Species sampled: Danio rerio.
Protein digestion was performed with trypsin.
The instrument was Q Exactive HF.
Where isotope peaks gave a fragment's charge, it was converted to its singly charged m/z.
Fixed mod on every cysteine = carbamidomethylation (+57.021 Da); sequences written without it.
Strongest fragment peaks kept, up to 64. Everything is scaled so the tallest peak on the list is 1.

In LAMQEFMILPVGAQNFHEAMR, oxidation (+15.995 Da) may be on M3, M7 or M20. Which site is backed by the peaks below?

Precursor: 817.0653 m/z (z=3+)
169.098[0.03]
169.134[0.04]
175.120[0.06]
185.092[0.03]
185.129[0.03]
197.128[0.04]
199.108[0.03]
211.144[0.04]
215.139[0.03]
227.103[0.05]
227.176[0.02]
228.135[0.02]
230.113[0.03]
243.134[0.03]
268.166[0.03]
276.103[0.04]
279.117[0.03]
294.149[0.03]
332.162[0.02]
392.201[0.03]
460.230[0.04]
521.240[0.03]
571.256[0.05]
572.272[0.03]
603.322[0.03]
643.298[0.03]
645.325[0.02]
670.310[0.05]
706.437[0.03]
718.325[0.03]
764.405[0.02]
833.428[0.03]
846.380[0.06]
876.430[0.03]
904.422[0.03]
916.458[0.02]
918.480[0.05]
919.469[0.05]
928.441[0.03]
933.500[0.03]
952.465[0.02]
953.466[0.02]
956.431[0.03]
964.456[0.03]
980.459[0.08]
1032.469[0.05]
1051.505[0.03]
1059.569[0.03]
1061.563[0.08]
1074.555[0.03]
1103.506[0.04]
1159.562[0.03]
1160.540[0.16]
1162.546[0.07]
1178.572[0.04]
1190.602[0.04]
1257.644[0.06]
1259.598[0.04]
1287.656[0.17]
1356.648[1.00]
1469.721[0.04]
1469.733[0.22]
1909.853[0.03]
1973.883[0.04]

The ions b3 at 332.162 and b4 at 460.230 fit M3 and not M7. When tested against y10 at 1160.540, y12 at 1356.648 and y13 at 1469.733, the placement at M3 holds and the placement at M20 does not. The site is M3, that is, LAM[Oxidation]QEFMILPVGAQNFHEAMR.

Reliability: 99%
Annotation: 175.120 is y1 +R, 643.298 is y5, 904.422 is y7 +NF, 1032.469 is y8 +Q, 1103.506 is y9 +A, 1160.540 is y10 +G, 1259.598 is y11 +V, 1356.648 is y12 +P, 1469.733 is y13 +L, 185.129 is b2 +LA, 332.162 is b3 +M[Oxidation], 460.230 is b4 +Q, 980.459 is b8, 1190.602 is b10 +LP, 670.310 is y12-NH3²⁺, 1159.562 is y20-H2O²⁺, 268.166 is b3-CH4SO, 571.256 is b5-H2O, 718.325 is b6-H2O, 916.458 is b8-CH4SO, 952.465 is a8, 169.134 is internal-PV-CO, 197.128 is internal-PV, 211.144 is internal-LP, 227.176 is internal-IL, 228.135 is internal-VGA, 276.103 is internal-M[Oxidation]Q, 279.117 is internal-FM, 392.201 is internal-FMI, 953.466 is a8 isotope